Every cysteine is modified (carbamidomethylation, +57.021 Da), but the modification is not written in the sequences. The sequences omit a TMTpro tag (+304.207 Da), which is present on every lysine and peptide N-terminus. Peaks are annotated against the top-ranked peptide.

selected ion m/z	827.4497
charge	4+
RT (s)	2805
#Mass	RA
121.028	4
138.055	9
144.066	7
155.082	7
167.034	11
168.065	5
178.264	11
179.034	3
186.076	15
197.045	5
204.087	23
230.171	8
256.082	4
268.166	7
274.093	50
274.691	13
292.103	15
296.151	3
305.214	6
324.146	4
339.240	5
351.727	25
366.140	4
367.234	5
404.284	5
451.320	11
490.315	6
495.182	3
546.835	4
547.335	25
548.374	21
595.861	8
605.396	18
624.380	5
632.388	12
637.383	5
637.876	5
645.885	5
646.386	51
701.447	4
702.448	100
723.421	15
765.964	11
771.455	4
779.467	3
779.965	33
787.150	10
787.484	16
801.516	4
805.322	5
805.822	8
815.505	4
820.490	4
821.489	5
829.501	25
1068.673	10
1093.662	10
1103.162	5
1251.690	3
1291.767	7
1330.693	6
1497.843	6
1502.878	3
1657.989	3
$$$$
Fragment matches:
y1 +K	451.320
y2 +P	548.374
y2^2+	274.691
y3 +G	605.396
y4 +P	702.448
y4^2+	351.727
y5 +V	801.516
y8 +PGL	1068.673
b4^2+	490.315
b5 +N	1093.662
b5^2+	547.335
b6^2+ +P	595.861
b7 +T	1291.767
b7^2+	646.386
b9^2+ +PG	723.421
b10^2+ +L	779.965
b11 +V	1657.989
b11^2+	829.501
b7-H2O^2+	637.383
b7-NH3^2+	637.876
b10-NH3^2+	771.455
b11-H2O^2+	820.490
HexNAc fragment oxonium	138.055
HexNAc fragment oxonium	144.066
HexNAc-2H2O oxonium	168.065
HexNAc-H2O oxonium	186.076
HexNAc oxonium	204.087
NeuAc-H2O oxonium	274.093
NeuAc oxonium	292.103
HexHexNAc oxonium	366.140
Y0^3+	787.150
internal PG	155.082
internal PGL	268.166
internal PGLV	367.234
intact tag	305.214
Y0^3+ isotope	787.484
Putative IDs:
1. GKANNPT[Glycan:O-HexNAc1Hex1NeuAc2]PGLVPGPK	very likely
PTMs: O-linked sugar of composition HexNAc1Hex1NeuAc2 on T7; Precursor mass error: +7.9 ppm; Matched intensity: 79%; Bonds covered: 10 of 14; From protein: Ecto-ADP-ribosyltransferase 3 (Art3, Q8R2G4); Residues: 325-339

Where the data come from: The specimen is from Mus musculus. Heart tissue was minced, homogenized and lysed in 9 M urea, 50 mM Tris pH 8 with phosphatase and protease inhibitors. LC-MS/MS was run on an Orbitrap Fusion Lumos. Recorded for this sample: material: heart. Digestion of the proteins employed trypsin. Mass spectrometer: Orbitrap Fusion Lumos. Fragmentation method: HCD.